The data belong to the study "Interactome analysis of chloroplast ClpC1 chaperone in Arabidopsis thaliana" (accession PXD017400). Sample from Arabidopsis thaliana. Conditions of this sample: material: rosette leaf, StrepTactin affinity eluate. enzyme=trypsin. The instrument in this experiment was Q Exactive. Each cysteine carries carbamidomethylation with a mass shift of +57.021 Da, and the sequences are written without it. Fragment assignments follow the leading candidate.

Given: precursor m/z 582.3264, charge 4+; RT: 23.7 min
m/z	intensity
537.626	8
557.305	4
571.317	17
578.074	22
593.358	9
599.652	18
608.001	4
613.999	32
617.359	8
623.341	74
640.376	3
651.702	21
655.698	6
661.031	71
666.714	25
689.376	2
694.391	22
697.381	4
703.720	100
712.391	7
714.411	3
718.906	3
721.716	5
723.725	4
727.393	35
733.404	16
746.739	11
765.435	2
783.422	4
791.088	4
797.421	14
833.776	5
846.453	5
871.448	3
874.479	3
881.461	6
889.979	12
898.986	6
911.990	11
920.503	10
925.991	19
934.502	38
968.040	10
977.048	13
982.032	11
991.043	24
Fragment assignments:
537.626 → b14 3+
578.074 → prec-NH3 4+
593.358 → y11 2+
599.652 → b16 3+
617.359 → y6
623.341 → b17 3+
661.031 → b18 3+
697.381 → b12-NH3 2+
703.720 → b19 3+
714.411 → y13 2+
727.393 → b20 3+
733.404 → y19 3+
797.421 → b14-NH3 2+
846.453 → b15-H2O 2+
881.461 → b8-H2O
889.979 → b16-H2O 2+
898.986 → b16 2+
925.991 → b17-NH3 2+
934.502 → b17 2+
982.032 → b18-H2O 2+
991.043 → b18 2+
Likeliest peptide: AGTLRDREIELRAEVSAIQAK
Certainty: 95%
Runners-up: none in contention
PTMs: none
Chemical formula: C98H172N32O33
Theoretical neutral mass: 2325.2765 Da
Matched intensity: 68%
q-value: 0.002
Organism: Arabidopsis thaliana
Neutral mass: 2325.276 Da
Order not shown by the fragments: A1-G2, T3-E8, I9-E10, L11-E14